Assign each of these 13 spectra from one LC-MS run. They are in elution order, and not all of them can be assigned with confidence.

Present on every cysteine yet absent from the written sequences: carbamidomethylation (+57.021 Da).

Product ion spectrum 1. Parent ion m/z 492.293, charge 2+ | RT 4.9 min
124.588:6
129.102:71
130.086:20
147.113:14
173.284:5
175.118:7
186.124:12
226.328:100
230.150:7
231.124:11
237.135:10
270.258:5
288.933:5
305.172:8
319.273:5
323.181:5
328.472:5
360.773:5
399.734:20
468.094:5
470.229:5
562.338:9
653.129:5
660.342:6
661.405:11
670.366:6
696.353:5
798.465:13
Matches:
- GKHVWTKK, probability 0.98
Mods: none
Formula: C46H74N14O10
Cleavages seen: 4 of 7
From protein: Cysteine and histidine-rich domain-containing protein 1 (Chordc1, D4A4T9)
Position in protein: 214-221
Species: Rattus norvegicus
Residues the ladder does not order: G1-K2, W5-K7
Peak annotations: 147.11 y(1), 562.34 y(4), 661.41 y(5), 798.47 y(6), 399.73 y(6)^2+, 186.12 b(2), 323.18 b(3), 129.10 y(1)-18, 130.09 y(1)-17, 305.17 b(3)-18

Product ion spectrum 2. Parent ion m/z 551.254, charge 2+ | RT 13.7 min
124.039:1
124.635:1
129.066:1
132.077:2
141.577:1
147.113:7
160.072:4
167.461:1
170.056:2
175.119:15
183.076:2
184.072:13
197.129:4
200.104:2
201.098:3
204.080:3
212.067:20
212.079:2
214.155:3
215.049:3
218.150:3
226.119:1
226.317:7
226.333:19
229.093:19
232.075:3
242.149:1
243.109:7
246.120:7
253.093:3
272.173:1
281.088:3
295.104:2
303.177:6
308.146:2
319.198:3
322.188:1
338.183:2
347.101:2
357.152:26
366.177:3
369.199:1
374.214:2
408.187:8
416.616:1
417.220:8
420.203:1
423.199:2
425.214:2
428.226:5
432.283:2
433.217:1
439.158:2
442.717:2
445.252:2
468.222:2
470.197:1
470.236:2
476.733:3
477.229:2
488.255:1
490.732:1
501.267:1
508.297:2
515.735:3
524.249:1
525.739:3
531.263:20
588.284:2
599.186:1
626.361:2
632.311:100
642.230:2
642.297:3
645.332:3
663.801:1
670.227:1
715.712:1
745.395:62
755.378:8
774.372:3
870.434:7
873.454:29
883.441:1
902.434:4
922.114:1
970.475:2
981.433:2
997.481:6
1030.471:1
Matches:
- ACDEGHITAK, probability 0.90
Mods: only the fixed ones
Formula: C44H72N14O17S
Cleavages seen: 8 of 9
From protein: Isovaleryl-CoA dehydrogenase, mitochondrial (Ivd, P12007)
Position in protein: 347-356
Species: Rattus norvegicus
Residues the ladder does not order: G5-H6
Peak annotations: 147.11 y(1), 218.15 y(2), 319.20 y(3), 432.28 y(4), 626.36 y(6), 870.43 y(8), 1030.47 y(9), 515.74 y(9)^2+, 232.08 b(2), 347.10 b(3), 670.23 b(6), 369.20 y(7)-18^2+, 204.08 a(2), 642.23 a(6)

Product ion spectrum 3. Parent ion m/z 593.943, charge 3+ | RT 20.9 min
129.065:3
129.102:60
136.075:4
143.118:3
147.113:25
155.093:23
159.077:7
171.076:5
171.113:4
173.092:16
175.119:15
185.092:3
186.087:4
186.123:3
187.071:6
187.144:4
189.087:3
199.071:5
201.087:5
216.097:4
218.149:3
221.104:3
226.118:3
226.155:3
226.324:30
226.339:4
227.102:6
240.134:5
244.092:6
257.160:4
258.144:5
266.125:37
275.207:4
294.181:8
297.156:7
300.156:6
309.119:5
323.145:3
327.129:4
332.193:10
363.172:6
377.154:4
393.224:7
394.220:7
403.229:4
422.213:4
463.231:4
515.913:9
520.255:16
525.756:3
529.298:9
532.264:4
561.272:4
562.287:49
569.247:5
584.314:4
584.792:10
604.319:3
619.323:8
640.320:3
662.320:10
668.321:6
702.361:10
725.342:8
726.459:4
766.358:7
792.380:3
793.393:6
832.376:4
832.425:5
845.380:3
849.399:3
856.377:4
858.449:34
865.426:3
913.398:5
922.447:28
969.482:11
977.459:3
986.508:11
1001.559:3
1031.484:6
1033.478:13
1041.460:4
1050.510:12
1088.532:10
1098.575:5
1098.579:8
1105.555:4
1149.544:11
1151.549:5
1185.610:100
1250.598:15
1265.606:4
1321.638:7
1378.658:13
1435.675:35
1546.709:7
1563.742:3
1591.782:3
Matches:
- ESQGGATSTEGTRDVER, probability 0.90
Mods: none
Formula: C68H114N24O32
Cleavages seen: 9 of 16
Residues the ladder does not order: E1-S2, S8-E10, G11-D14, V15-E16
Peak annotations: 175.12 y(1), 403.23 y(3), 832.43 y(7), 1149.54 y(10), 1250.60 y(11), 1321.64 y(12), 1378.66 y(13), 1435.68 y(14), 1563.74 y(15), 1546.71 y(15)-17, 199.07 b(2)-18, 327.13 b(3)-18, 189.09 a(2)

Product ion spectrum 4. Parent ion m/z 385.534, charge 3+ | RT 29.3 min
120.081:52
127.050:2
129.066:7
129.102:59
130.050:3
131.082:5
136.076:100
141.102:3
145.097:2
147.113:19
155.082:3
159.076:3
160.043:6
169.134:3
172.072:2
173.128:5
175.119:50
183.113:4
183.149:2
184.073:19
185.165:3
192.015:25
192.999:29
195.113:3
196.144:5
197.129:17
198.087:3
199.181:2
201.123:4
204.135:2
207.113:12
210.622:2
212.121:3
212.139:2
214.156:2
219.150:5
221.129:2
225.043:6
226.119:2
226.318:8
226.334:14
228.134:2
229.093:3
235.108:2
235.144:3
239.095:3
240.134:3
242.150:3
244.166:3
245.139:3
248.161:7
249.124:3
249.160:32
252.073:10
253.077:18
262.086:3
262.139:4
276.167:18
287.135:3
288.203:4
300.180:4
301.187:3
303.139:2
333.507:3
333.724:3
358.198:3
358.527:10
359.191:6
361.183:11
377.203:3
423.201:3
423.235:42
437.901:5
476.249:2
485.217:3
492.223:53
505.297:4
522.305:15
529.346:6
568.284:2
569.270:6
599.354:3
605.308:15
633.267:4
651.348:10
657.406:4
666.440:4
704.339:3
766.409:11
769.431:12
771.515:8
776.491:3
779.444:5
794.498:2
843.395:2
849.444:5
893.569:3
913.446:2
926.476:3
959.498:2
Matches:
- QIM[Oxidation]GGFKETK, probability 0.90
Mods: oxidation on M3
Formula: C50H83N13O16S
Cleavages seen: 6 of 9
From protein: Protein kinase C and casein kinase substrate in neurons protein 1 (Pacsin1, Q9Z0W5)
Position in protein: 121-130
Species: Rattus norvegicus
Residues the ladder does not order: Q1-I2, G4-F6
Peak annotations: 147.11 y(1), 248.16 y(2), 377.20 y(3), 505.30 y(4), 766.41 y(7), 913.45 y(8), 242.15 b(2), 129.10 y(1)-18, 359.19 y(3)-18, 849.44 y(8)-64, 485.22 b(5)-18, 633.27 b(6)-17, 214.16 a(2), 120.08 immonium F
Likely co-fragmented peptide: GGNM[Oxidation]KEVFTR (3+, m/z 385.53): 175.12 y(1), 229.09 b(3), 276.17 y(2), 423.24 y(3), 522.31 y(4), 651.35 y(5), 779.44 y(6), 926.48 y(7)

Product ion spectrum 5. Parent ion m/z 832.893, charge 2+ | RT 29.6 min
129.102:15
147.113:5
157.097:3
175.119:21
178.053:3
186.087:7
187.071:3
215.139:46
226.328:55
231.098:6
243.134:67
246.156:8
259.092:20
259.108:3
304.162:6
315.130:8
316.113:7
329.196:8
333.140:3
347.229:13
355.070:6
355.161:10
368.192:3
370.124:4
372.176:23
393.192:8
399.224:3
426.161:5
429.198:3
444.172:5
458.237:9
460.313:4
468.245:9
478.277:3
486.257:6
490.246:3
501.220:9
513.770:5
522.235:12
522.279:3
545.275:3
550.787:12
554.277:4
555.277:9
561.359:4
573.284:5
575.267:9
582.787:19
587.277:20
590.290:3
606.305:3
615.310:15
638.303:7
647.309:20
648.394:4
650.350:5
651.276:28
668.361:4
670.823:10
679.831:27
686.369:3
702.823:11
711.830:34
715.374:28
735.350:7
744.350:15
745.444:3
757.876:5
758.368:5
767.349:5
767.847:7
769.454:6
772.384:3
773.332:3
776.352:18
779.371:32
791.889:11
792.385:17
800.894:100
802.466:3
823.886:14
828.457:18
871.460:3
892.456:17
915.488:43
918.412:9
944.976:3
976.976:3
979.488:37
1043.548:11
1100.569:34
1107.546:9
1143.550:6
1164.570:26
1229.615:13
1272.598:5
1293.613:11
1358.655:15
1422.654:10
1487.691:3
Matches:
- LEEEGQSLKEEM[Oxidation]AR, probability 0.99
Mods: oxidation on M12
Formula: C67H113N19O28S
Cleavages seen: 13 of 13
From protein: Glial fibrillary acidic protein (Gfap, P47819)
Position in protein: 329-342
Species: Rattus norvegicus
Residues the ladder does not order: none
Peak annotations: 175.12 y(1), 246.16 y(2), 393.19 y(3), 522.24 y(4), 651.28 y(5), 779.37 y(6), 892.46 y(7), 979.49 y(8), 490.25 y(8)^2+, 1107.55 y(9), 554.28 y(9)^2+, 1164.57 y(10), 582.79 y(10)^2+, 1293.61 y(11), 647.31 y(11)^2+, 1422.65 y(12), 711.83 y(12)^2+, 776.35 y(13)^2+, 243.13 b(2), 372.18 b(3), 501.22 b(4), 773.33 b(7), 1143.55 b(10), 1272.60 b(11), 329.20 y(3)-64, 458.24 y(4)-64, 587.28 y(5)-64, 715.37 y(6)-64, 828.46 y(7)-64, 915.49 y(8)-64, 1043.55 y(9)-64, 522.28 y(9)-64^2+, 545.28 y(9)-18^2+, 1100.57 y(10)-64, 550.79 y(10)-64^2+, 1229.62 y(11)-64, 615.31 y(11)-64^2+, 638.30 y(11)-18^2+, 1358.66 y(12)-64, 679.83 y(12)-64^2+, 702.82 y(12)-18^2+, 1487.69 y(13)-64, 744.35 y(13)-64^2+, 767.35 y(13)-18^2+, 215.14 a(2), 800.89 parent-64^2+, 823.89 parent-18^2+, 186.09 int(GQ), 187.07 int(EG), 231.10 int(EE-28), 259.09 int(EE), 315.13 int(EGQ), 316.11 int(EEG), 444.17 int(EEGQ), 767.85 y(13)-18^2+ 13C

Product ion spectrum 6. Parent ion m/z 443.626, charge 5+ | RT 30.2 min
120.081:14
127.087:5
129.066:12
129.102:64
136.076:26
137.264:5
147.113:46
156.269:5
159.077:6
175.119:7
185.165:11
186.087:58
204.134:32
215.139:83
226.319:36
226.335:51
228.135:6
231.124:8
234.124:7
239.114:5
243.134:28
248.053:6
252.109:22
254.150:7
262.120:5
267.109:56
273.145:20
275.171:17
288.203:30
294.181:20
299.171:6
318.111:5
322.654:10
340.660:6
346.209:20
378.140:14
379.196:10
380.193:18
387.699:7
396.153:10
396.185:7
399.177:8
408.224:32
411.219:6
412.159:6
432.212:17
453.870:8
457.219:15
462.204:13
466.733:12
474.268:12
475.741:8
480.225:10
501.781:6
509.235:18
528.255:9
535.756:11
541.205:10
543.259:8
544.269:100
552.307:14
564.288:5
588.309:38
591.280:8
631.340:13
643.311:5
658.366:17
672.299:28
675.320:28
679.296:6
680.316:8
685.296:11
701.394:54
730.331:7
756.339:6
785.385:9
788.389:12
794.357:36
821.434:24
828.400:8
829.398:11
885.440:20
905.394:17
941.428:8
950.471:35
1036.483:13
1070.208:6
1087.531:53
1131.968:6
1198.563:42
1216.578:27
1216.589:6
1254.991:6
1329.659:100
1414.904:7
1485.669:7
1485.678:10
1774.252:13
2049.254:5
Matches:
- KHGGPADEERHVGDLGNVAAGK, probability 0.90
Mods: none
Formula: C92H148N32O32
Cleavages seen: 6 of 21
Residues the ladder does not order: K1-D14, L15-G16, N17-V18
Peak annotations: 147.11 y(1), 204.13 y(2), 275.17 y(3), 346.21 y(4), 1485.68 b(14), 828.40 b(16)^2+, 129.10 y(1)-18
Likely co-fragmented peptide: LEHEYIHNFK (3+, m/z 443.89): 243.13 b(2), 294.18 y(2), 380.19 b(3), 408.22 y(3), 509.24 b(4), 658.37 y(5), 672.30 b(5), 785.39 b(6), 821.43 y(6), 950.47 y(7), 1036.48 b(8), 1087.53 y(8), 1216.58 y(9)

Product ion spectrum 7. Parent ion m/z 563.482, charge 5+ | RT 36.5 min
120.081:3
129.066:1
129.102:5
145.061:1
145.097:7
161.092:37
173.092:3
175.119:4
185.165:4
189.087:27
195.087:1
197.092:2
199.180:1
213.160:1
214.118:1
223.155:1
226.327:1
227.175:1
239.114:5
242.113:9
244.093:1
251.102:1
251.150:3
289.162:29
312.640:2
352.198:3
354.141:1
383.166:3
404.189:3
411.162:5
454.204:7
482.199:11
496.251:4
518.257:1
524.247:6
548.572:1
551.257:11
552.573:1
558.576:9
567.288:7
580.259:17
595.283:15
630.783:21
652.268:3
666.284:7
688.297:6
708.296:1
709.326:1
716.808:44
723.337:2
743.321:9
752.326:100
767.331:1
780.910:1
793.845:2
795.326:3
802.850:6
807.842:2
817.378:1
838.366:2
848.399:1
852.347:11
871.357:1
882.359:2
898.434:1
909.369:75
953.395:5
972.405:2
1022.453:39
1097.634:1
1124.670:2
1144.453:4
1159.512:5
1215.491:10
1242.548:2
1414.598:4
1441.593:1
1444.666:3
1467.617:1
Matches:
- VLPGMHHPIQMKPADSEKNNAVEDR, probability 0.60
- another sequence or form, probability 0.40
Peak annotations: 175.12 y(1), 518.26 y(4), 817.38 y(7), 1444.67 y(13), 213.16 b(2), 185.17 a(2)

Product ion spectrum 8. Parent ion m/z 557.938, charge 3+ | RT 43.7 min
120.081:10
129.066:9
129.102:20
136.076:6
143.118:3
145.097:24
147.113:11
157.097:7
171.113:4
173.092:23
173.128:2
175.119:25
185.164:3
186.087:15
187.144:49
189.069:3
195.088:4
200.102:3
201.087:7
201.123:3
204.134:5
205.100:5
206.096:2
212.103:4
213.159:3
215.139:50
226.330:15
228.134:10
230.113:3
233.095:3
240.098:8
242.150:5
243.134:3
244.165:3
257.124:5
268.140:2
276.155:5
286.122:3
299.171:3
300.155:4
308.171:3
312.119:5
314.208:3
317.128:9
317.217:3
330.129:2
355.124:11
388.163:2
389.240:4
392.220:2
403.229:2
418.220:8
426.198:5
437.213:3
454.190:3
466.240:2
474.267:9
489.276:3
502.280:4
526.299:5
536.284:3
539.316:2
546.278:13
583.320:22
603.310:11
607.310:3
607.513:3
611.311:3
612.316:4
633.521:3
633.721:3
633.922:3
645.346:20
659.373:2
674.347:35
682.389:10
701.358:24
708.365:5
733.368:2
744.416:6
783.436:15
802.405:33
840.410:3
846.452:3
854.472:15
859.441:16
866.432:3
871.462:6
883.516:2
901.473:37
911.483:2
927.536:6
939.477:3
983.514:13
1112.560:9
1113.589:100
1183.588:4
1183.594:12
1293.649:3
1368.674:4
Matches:
- ATMGQAEEATVGHIEK, probability 0.99
Mods: none
Formula: C69H114N20O26S
Cleavages seen: 13 of 15
From protein: A-kinase anchor protein 5 (Akap5, P24587)
Position in protein: 412-427
Species: Rattus norvegicus
Residues the ladder does not order: A1-T2, G4-Q5
Peak annotations: 147.11 y(1), 276.16 y(2), 389.24 y(3), 526.30 y(4), 583.32 y(5), 682.39 y(6), 783.44 y(7), 392.22 y(7)^2+, 854.47 y(8), 983.51 y(9), 1112.56 y(10), 1183.59 y(11), 1368.67 y(13), 173.09 b(2), 129.10 y(1)-18, 1293.65 y(12)-18, 286.12 b(3)-18, 145.10 a(2)
Likely co-fragmented peptide: TLVQAEALDR (2+, m/z 558.31): 175.12 y(1), 215.14 b(2), 314.21 b(3), 403.23 y(3), 474.27 y(4), 603.31 y(5), 674.35 y(6), 802.41 y(7), 901.47 y(8)

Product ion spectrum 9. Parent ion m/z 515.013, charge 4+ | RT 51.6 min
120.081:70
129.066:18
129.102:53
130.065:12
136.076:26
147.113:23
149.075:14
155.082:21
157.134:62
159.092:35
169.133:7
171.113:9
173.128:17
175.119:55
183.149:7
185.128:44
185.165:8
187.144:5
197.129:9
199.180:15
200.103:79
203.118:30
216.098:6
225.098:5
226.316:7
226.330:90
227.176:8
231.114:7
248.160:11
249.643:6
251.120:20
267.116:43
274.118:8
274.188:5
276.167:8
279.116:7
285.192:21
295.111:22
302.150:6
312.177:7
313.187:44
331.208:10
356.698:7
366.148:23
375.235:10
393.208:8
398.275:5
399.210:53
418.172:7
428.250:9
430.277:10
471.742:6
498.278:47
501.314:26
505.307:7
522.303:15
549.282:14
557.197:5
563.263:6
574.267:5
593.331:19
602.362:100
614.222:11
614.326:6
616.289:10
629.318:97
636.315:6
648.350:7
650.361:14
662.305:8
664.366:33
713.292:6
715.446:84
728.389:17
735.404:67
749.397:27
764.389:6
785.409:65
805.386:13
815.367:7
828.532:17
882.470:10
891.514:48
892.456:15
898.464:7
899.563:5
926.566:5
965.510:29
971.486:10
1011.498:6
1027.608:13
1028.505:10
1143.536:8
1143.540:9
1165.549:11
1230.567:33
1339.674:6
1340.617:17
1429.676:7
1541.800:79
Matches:
- TKKDYQEASNLEQFVTR, probability 0.90
Mods: none
Formula: C89H141N25O31
Cleavages seen: 7 of 16
From protein: N-terminal EF-hand calcium-binding protein 1 (Necab1, Q9ESB5)
Position in protein: 117-133
Species: Rattus norvegicus
Residues the ladder does not order: T1-Q6, E7-N10, L11-E12
Peak annotations: 175.12 y(1), 276.17 y(2), 375.24 y(3), 522.30 y(4), 650.36 y(5), 764.39 b(6), 1165.55 b(10), 171.11 b(3)-17^2+, 574.27 b(10)-18^2+, 120.08 immonium F, 136.08 immonium Y
Likely co-fragmented peptide: GAALITAVGVR (2+, m/z 514.32): 129.07 b(2), 200.10 b(3), 274.19 y(2), 313.19 b(4), 331.21 y(3), 430.28 y(4), 501.31 y(5), 602.36 y(6), 715.45 y(7), 828.53 y(8), 899.56 y(9)

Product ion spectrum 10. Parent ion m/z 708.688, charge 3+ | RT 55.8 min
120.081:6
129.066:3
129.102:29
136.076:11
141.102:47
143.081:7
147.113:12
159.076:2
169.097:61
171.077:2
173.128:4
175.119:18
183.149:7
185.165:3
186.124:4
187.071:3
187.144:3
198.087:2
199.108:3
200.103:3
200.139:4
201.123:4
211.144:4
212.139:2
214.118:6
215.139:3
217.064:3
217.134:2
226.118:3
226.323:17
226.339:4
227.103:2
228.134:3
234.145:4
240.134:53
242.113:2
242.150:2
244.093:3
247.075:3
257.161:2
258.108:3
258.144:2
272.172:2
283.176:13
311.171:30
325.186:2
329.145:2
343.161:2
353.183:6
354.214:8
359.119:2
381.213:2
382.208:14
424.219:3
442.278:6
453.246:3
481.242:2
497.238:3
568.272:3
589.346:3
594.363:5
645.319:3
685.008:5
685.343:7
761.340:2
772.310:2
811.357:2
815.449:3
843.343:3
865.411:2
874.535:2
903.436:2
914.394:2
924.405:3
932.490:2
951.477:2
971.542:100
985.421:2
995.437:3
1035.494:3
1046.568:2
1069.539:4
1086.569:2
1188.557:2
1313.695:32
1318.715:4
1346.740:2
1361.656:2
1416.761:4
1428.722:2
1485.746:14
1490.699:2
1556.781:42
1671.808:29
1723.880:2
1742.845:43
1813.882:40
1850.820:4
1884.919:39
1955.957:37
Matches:
- APAAAADAGDVQDPERFPGLR, probability 0.99
Mods: none
Formula: C91H142N28O31
Cleavages seen: 15 of 20
From protein: Similar to human chromosome 1 open reading frame 198 (C19h1orf198, D3ZY47)
Position in protein: 79-99
Species: Rattus norvegicus
Residues the ladder does not order: V11-Q12, P14-R16, P18-L20
Peak annotations: 175.12 y(1), 442.28 y(4), 589.35 y(5), 971.54 y(8), 1086.57 y(9), 1313.70 y(11), 1428.72 y(12), 1485.75 y(13), 1556.78 y(14), 1671.81 y(15), 1742.85 y(16), 1813.88 y(17), 1884.92 y(18), 1955.96 y(19), 685.01 y(20)^3+, 169.10 b(2), 240.13 b(3), 311.17 b(4), 382.21 b(5), 453.25 b(6), 568.27 b(7), 811.36 b(10), 1069.54 y(9)-17, 141.10 a(2), 212.14 a(3), 283.18 a(4), 354.21 a(5), 129.07 int(AG), 143.08 int(AA), 159.08 int(AD-28), 187.07 int(AD), 199.11 int(PE-28), 200.14 int(VQ-28), 214.12 int(AAA), 227.10 int(PE), 228.13 int(VQ), 244.09 int(QD), 258.11 int(AAD), 329.15 int(AAAD), 343.16 int(DVQ), 359.12 int(DAGD), 497.24 int(PAAAAD), 120.08 immonium F, 685.34 y(20)^3+ 13C

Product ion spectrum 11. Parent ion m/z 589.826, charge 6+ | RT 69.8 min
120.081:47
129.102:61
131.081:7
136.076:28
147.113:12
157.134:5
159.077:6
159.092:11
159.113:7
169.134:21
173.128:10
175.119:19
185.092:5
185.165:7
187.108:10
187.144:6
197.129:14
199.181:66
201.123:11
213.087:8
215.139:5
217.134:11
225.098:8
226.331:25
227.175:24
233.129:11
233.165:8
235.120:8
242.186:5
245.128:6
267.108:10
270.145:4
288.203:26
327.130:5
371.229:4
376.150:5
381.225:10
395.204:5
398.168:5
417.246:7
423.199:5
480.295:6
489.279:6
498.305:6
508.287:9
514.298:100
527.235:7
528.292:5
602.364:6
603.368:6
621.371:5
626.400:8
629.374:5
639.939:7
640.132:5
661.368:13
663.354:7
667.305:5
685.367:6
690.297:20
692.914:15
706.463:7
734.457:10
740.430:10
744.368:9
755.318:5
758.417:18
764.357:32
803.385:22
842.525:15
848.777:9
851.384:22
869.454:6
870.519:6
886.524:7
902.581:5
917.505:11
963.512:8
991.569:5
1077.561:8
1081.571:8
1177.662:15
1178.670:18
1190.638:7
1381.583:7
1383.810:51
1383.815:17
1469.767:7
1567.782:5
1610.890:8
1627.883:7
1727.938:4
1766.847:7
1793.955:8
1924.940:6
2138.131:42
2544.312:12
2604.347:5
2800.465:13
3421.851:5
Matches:
- IIIKEHPVIESHPDNALEDLRLDKPFPELR, probability 0.99
Mods: none
Formula: C160H257N43O47
Cleavages seen: 13 of 29
Residues the ladder does not order: I3-H6, P7-V8, I9-H12, P13-A16, E18-D19, L20-K24
Peak annotations: 175.12 y(1), 288.20 y(2), 417.25 y(3), 514.30 y(4), 661.37 y(5), 758.42 y(6), 1383.81 y(11), 1627.88 y(13), 2138.13 y(18), 2604.35 y(22), 2800.47 y(24), 227.18 b(2), 734.46 b(6), 1793.96 b(16), 621.37 b(11)-18^2+, 199.18 a(2), 706.46 a(6), 327.13 int(PDN), 371.23 int(IKE), 395.20 int(KEH), 398.17 int(PDNA), 498.31 int(DLRL), 508.29 int(IKEH), 120.08 immonium F

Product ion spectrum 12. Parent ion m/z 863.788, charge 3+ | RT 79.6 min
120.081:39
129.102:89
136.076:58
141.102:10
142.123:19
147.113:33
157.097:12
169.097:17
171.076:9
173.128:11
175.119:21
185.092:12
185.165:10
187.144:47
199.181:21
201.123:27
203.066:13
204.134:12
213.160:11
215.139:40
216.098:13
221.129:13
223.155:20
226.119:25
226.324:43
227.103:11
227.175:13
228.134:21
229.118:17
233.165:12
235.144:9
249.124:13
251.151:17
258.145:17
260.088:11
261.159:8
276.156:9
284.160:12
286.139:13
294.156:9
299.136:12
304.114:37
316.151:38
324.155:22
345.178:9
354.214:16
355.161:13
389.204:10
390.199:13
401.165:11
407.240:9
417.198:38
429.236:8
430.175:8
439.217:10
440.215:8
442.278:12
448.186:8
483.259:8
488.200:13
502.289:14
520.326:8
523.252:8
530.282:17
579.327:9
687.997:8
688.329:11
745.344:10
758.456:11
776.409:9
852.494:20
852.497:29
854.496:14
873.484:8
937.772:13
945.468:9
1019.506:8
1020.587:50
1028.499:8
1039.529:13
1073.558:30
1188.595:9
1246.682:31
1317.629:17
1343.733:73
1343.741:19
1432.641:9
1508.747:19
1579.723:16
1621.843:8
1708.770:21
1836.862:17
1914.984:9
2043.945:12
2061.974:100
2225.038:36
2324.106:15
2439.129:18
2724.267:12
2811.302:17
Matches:
- LFGTSPAAEATISPPEPAPALEAPVR, probability 0.90
Mods: none
Formula: C117H185N29O37
Cleavages seen: 8 of 25
From protein: Rab-like protein 6 (Rabl6, A6JT87)
Position in protein: 365-390
Species: Rattus norvegicus
Residues the ladder does not order: L1-F2, G3-A10, T11-S13, P15-E16, P17-A18, P19-E22, A23-V25
Peak annotations: 175.12 y(1), 442.28 y(4), 852.49 y(8), 1020.59 y(10), 1246.68 y(12), 1343.73 y(13), 261.16 b(2), 945.47 b(10), 354.21 y(3)-17, 1028.50 b(11)-18, 233.17 a(2), 120.08 immonium F

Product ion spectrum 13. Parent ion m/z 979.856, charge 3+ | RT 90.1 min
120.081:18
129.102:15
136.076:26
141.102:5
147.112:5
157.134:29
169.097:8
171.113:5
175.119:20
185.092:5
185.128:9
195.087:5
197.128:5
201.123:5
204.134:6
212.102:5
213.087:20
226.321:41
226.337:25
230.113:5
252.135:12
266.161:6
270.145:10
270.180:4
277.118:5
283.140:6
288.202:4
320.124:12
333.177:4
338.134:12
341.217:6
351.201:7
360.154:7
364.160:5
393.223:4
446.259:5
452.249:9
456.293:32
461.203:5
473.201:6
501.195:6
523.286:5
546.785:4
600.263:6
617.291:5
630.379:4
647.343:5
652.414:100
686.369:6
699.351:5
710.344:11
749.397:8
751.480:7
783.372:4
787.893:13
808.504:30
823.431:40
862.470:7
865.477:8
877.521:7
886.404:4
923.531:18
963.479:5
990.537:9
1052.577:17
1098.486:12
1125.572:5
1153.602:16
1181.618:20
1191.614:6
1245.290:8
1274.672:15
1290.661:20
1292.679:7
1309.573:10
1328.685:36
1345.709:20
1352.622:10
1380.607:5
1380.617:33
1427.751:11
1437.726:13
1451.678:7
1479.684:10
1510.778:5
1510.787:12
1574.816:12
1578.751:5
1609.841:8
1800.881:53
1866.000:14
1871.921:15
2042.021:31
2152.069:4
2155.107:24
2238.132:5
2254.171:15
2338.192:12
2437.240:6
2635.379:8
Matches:
- HKSEVEIPATVTAFVFEEDGVPVPALR, probability 0.90
Mods: none
Formula: C134H209N33O41
Cleavages seen: 17 of 26
From protein: Beta-adducin (Add2, Q05764)
Position in protein: 394-420
Species: Rattus norvegicus
Residues the ladder does not order: H1-K2, S3-E6, P8-T10, V11-T12, P22-V23, P24-A25
Peak annotations: 175.12 y(1), 288.20 y(2), 456.29 y(4), 652.41 y(6), 751.48 y(7), 808.50 y(8), 923.53 y(9), 1052.58 y(10), 1181.62 y(11), 1328.69 y(12), 1427.75 y(13), 1574.82 y(14), 266.16 b(2), 710.34 b(6), 823.43 b(7), 546.79 b(10)^2+, 1292.68 b(12), 1510.79 b(14), 1609.84 b(15), 1274.67 b(12)-18, 1345.71 b(13)-18, 252.14 int(PAT-18), 270.15 int(PAT), 120.08 immonium F
Likely co-fragmented peptide: ALPDFTGVQTHDPNAVVIGLAPEHFHYQLLNEAFR (4+, m/z 980.00): 185.13 b(2), 393.22 y(3), 749.40 y(6), 990.54 y(8), 1153.60 y(9), 1290.66 y(10), 1437.73 y(11), 1800.88 y(14), 1871.92 y(15), 2042.02 y(17), 2155.11 y(18), 2254.17 y(19), 2635.38 y(23)

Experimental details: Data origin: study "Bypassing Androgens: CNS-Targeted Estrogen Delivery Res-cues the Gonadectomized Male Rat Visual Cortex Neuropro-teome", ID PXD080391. Organism(s): Rattus norvegicus. Recorded for this sample: strain: Brown Norway; material: visual cortex; treatment: orchiectomy. Cleaved with trypsin. MS/MS acquired on Orbitrap Exploris 480.